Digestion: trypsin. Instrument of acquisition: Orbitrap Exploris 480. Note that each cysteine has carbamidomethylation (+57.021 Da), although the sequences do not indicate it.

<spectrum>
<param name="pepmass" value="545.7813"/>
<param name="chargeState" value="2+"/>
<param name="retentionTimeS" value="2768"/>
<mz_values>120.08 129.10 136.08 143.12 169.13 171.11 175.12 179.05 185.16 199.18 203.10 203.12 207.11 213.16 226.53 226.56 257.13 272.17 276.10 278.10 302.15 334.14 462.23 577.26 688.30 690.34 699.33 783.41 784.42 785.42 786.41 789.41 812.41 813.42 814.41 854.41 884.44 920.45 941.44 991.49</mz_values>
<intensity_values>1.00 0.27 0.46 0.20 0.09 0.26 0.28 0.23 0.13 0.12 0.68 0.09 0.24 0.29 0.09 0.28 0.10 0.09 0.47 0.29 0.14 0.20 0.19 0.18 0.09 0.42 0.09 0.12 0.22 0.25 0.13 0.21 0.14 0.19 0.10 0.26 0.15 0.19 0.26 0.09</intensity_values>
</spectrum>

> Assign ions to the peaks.
y1 +R (175.12) | y4 +ATD (462.23) | y5 +D (577.26) | y6 +I (690.34) | y7 +V (789.41) | y8 +M (920.45) | y9 +A (991.49) | b2 +VA (171.11) | b3 +M (302.15) | b8-18 (783.41) | a2 (143.12)

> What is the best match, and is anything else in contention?
1. VAMVIDATDR: 99%

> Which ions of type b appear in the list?
b2 and b3.

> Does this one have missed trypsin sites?
The peptide contains none.

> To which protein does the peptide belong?
Uncharacterized protein (Ferpe_1343, H9UD27), residues 763 to 772.